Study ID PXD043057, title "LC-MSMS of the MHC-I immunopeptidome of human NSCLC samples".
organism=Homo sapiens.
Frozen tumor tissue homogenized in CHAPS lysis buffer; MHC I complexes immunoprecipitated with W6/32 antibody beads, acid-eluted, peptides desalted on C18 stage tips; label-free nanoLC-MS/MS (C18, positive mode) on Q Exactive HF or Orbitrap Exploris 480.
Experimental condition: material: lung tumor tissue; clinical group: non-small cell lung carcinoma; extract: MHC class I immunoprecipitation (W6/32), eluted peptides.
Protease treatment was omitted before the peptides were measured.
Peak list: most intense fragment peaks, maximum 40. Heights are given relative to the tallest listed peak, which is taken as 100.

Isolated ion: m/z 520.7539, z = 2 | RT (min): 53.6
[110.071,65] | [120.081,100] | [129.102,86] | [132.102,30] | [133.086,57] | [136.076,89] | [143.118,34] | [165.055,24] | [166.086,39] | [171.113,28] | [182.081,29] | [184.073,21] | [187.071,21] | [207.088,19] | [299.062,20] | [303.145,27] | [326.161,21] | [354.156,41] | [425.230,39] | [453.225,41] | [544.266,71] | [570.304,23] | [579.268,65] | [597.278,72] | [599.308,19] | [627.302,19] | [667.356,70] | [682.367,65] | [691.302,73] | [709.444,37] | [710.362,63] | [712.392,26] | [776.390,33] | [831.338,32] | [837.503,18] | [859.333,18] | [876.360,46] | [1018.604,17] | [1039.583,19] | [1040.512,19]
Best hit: RQAMGM(ox)LAF [85%]
Share of listed intensity explained: 18%
Protein's organism: Homo sapiens
Measured neutral mass: 1039.493 Da
Explained peaks: y1 +F (166.086), b5 (544.266), b6 +M(ox) (691.302), b6-CH4SO (627.302), imm. F (120.081)